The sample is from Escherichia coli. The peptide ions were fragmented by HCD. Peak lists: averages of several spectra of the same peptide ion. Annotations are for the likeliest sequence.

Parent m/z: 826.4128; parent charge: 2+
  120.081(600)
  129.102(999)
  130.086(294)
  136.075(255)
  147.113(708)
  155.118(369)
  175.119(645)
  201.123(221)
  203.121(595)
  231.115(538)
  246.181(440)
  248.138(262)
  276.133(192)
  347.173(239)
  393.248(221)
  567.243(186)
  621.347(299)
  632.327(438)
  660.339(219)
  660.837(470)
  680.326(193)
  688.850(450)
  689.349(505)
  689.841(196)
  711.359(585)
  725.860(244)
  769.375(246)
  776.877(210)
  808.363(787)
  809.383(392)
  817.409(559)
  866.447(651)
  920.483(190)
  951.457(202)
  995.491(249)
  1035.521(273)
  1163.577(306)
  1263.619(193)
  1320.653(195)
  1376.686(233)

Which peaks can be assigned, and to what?
y1+ (147.113) | y2+ (246.181) | y3+ (393.248) | y5+ (621.347) | y8+ (951.457) | y11+ (1263.619) | y11++ (632.327) | y12+ (1320.653) | y12++ (660.837) | y13++ (711.359) | y14++ (776.877) | b2+ (231.115) | y1-H2O+ (129.102) | y1-NH3+ (130.086) | a2+ (203.121) | parent-H2O++ (817.409) | imm(F) (120.081)

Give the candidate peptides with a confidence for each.
VMTGPSKDNTPMFVK (99%)

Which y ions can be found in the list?
y1, y2, y3, y5, y8, y11, y12, y13 and y14.

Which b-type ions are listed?
b2.

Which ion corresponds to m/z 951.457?
m/z: 951.457 | Ion: y8+ | Description: the last 8 residues (DNTPMFVK), charge 1+

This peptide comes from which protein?
Glyceraldehyde-3-phosphate dehydrogenase A (gapA, P0A9B2), residues 118 to 132.